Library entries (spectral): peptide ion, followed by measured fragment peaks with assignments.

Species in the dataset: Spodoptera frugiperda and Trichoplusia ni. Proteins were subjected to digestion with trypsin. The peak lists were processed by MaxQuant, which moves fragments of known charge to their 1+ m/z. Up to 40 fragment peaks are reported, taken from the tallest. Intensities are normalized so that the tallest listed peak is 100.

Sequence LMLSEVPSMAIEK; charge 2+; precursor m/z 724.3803
(110.0716,16%) / (120.0810,42%) / (129.1024,22%) <y1-18>
(130.0864,13%) <y1-17> / (136.0757,31%) / (147.1128,21%) <y1>
(159.0917,17%) / (159.1126,9%) / (169.1336,88%)
(173.1287,13%) <int LS-28> / (175.1190,26%) / (183.1130,13%) <int LS-18>
(185.0921,11%) <int PS> / (185.1648,10%) / (201.1232,20%) <int LS>
(217.0817,17%) <int SE> / (217.1369,100%) <a2> / (245.1317,69%) <b2>
(246.0913,12%) / (258.1443,10%) <y2-18> / (276.1535,13%) <y2>
(312.1553,27%) <int LSE-18> / (330.1657,12%) <int LSE> / (341.1497,17%)
(369.1432,9%) / (387.1683,43%) <int PSMA> / (389.2412,11%) <y3>
(460.2771,15%) <y4> / (500.2541,20%) <int PSMAI> / (537.2894,16%)
(575.3143,12%) / (629.2944,12%) <int PSMAIE> / (696.4303,20%)
(775.4012,93%) <y7> / (870.4696,26%) / (874.4719,23%) <y8>
(979.5311,10%) / (1003.5128,10%) <y9> / (1090.5461,26%) <y10>
(1203.6270,16%) <y11>
How sure: very strong, 99%

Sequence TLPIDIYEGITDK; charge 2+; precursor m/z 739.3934
(120.0809,7%) / (129.1024,7%) <y1-18> / (130.0864,4%) <y1-17>
(143.1178,5%) / (147.1128,9%) <y1> / (172.0717,8%)
(183.1493,100%) <int LP-28> / (187.1441,86%) <a2> / (205.0972,6%)
(211.1441,26%) <int LP> / (215.1389,15%) <b2> / (219.1490,4%)
(259.1442,5%) / (262.1400,9%) <y2> / (271.1399,4%)
(293.1129,4%) <int YE> / (304.1654,8%) / (311.1347,11%)
(326.1708,56%) <int PID> / (350.1343,7%) <int YEG> / (363.1863,26%) <y3>
(373.1868,4%) / (411.2603,10%) / (430.2088,8%)
(439.2551,10%) <int LPID> / (458.2034,10%) / (475.2295,5%)
(476.2758,4%) <y4> / (533.2933,25%) <y5> / (557.2717,6%)
(578.2449,7%) / (644.3228,5%) <y6-18> / (662.3350,18%) <y6>
(788.3809,5%) / (825.3981,34%) <y7> / (938.4824,17%) <y8>
(1035.4957,4%) <y9-18> / (1053.5095,65%) <y9> / (1166.5946,19%) <y10>
(1263.6466,27%) <y11>
How sure: very strong, 99%